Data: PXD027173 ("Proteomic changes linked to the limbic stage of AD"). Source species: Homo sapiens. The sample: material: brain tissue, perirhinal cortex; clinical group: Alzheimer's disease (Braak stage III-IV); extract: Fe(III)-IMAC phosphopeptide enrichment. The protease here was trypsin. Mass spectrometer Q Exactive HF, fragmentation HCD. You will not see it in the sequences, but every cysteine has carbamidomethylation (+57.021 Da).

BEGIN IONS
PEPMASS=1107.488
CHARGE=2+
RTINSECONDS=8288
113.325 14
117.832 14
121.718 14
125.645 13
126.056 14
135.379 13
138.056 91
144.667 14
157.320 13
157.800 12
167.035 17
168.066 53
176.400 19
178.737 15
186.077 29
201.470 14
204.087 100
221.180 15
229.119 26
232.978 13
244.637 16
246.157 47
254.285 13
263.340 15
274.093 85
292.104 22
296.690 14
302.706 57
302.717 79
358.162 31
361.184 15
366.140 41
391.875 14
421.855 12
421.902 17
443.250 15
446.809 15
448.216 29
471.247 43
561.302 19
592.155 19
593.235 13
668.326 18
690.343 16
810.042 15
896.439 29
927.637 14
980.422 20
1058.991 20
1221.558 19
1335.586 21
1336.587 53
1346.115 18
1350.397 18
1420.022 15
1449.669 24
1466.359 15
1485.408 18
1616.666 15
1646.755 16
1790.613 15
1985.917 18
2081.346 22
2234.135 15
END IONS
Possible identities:
* [Acetyl]-SLDIQS[Phospho]LDIQCEELSDAR [firm, 99%]
PTMs: acetylation on the N-terminus and phosphorylation on S6
Theoretical neutral mass: 2212.9559 Da
Cleavages seen: 8 of 17
Taxon: Homo sapiens
Stretches of unproven order: S1-D3, Q5-L7, D8-E12, A17-R18
What each peak is:
246.157  y2
361.184  y3
448.216  y4
561.302  y5
690.343  y6
1335.586  y11
358.162  b3
471.247  b4
668.326  b6-98
896.439  b8-98
443.250  a4